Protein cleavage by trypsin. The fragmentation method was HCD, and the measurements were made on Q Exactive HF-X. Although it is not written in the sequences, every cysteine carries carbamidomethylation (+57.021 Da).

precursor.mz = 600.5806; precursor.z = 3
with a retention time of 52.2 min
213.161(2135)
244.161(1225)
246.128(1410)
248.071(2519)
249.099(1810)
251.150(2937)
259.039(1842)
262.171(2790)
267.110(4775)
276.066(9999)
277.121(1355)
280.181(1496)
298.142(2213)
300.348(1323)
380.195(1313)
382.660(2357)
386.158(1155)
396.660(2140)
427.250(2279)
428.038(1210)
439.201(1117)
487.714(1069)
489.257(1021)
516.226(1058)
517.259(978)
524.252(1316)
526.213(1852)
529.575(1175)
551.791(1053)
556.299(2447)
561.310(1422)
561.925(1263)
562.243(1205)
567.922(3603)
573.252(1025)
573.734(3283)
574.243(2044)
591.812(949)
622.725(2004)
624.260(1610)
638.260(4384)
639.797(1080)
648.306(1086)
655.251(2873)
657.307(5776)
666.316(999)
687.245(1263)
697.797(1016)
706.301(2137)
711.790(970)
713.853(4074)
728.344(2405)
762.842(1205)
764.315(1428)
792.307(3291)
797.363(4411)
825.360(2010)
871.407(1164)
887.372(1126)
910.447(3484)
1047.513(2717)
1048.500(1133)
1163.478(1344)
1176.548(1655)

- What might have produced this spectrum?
  DCIHEHLS(+79.97)GDEFEK(+4.03) (99%)

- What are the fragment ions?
  248.071	a2
249.099	int(HE-H2O)
251.150	int(IH)
262.171	y2-H2O
267.110	int(HE)
276.066	b2
277.121	int(EF)
280.181	y2
380.195	int(IHE)
396.660	b6²⁺
427.250	y3
487.714	b8-H3PO4²⁺
516.226	b9-H3PO4²⁺
524.252	y9-H3PO4²⁺
526.213	b4
556.299	y4
562.243	y13³⁺
567.922	precursor-H3PO4³⁺
573.252	y9²⁺
573.734	b10-H3PO4²⁺
622.725	b10²⁺
638.260	b11-H3PO4²⁺
655.251	b5
657.307	y11-H3PO4²⁺
687.245	b11²⁺
706.301	y11²⁺
711.790	b12-H3PO4²⁺
713.853	y12-H3PO4²⁺
728.344	y6
762.842	y12²⁺
764.315	a6
792.307	b6
797.363	y7-H3PO4
887.372	b7-H2O
910.447	y8-H3PO4
1047.513	y9-H3PO4
1176.548	y10-H3PO4